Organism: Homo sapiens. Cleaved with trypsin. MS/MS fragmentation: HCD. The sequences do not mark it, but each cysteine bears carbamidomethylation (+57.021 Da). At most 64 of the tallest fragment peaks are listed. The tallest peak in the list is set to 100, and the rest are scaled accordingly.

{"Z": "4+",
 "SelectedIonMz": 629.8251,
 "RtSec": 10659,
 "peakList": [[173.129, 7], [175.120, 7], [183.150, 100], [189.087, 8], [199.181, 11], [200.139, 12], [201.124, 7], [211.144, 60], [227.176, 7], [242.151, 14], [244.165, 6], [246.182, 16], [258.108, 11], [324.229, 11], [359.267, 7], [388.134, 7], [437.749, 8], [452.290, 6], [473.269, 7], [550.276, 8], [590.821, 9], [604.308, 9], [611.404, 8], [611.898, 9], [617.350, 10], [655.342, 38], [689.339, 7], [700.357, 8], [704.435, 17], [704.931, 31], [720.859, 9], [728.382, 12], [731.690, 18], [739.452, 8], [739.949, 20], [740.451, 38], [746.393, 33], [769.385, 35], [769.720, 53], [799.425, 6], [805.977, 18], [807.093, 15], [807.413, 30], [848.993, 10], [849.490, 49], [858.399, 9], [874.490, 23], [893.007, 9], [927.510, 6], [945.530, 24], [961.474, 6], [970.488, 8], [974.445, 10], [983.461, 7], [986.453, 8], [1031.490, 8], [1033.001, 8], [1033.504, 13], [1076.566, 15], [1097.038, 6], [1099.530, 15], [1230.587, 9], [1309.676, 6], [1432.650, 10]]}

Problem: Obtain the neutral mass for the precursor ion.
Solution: 2515.271 Da, the result of (m/z minus 1.00728) times 4.

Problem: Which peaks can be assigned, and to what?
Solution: [(246.182, "y2 +VK"), (359.267, "y3 +L"), (617.350, "y5 +EE"), (746.393, "y6 +E"), (874.490, "y7 +K"), (437.749, "y7^2"), (945.530, "y8 +A"), (473.269, "y8^2"), (1076.566, "y9 +M"), (604.308, "y10^2 +M"), (983.461, "y16^2"), (1033.001, "y17^2 +V"), (1097.038, "y18^2 +Q"), (731.690, "y18^3"), (769.385, "y19^3 +L"), (211.144, "b2 +PL"), (324.229, "b3 +L"), (452.290, "b4 +Q"), (590.821, "b10^2"), (1309.676, "b11 +E"), (655.342, "b11^2"), (720.859, "b12^2 +M"), (728.382, "y6-H2O"), (927.510, "y8-H2O"), (183.150, "a2"), (199.181, "int LL-CO"), (200.139, "int AK"), (227.176, "int LL"), (242.151, "int LQ"), (258.108, "int QE"), (388.134, "int EEE"), (769.720, "y19^3+i"), (1033.504, "y17^2+i")]

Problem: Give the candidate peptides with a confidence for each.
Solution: PLLQVSRQEEEMMAKEEELVK, probability 99%

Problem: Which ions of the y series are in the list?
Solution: y2, y3, y5, y6, y7, y8, y9, y10, y16, y17, y18 and y19.

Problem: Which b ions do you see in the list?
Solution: b2, b3, b4, b10, b11 and b12.

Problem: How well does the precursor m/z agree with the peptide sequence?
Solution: Against the calculated m/z of 629.8238, the error is +2.0 ppm.